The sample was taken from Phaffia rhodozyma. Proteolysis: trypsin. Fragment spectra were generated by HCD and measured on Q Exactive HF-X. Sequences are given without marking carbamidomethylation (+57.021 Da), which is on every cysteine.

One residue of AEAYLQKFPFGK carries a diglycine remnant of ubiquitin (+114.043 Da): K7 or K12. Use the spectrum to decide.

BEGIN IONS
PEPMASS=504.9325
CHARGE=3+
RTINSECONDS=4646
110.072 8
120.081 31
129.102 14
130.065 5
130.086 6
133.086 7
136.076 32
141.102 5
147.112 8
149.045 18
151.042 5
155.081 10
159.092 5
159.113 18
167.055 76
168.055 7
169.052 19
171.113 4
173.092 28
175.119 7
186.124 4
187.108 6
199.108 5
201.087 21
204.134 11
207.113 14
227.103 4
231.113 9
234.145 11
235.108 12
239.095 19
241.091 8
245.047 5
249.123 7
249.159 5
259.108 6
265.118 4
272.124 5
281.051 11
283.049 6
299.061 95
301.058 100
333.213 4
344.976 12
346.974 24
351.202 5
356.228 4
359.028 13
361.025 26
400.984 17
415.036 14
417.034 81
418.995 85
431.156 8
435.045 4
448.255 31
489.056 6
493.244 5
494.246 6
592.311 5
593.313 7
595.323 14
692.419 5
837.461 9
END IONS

It is K7, and not K12, that fits y2 at 204.134, y4 at 448.255 and y5 at 595.323. The position is K7, as in AEAYLQK[GG]FPFGK.

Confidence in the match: near certain
Assignments: {"147.112": "y1", "204.134": "y2", "351.202": "y3", "448.255": "y4", "595.323": "y5", "837.461": "y6", "201.087": "b2", "272.124": "b3", "129.102": "y1-H2O", "130.086": "y1-NH3", "186.124": "y2-H2O", "187.108": "y2-NH3", "173.092": "a2", "120.081": "immonium F", "136.076": "immonium Y"}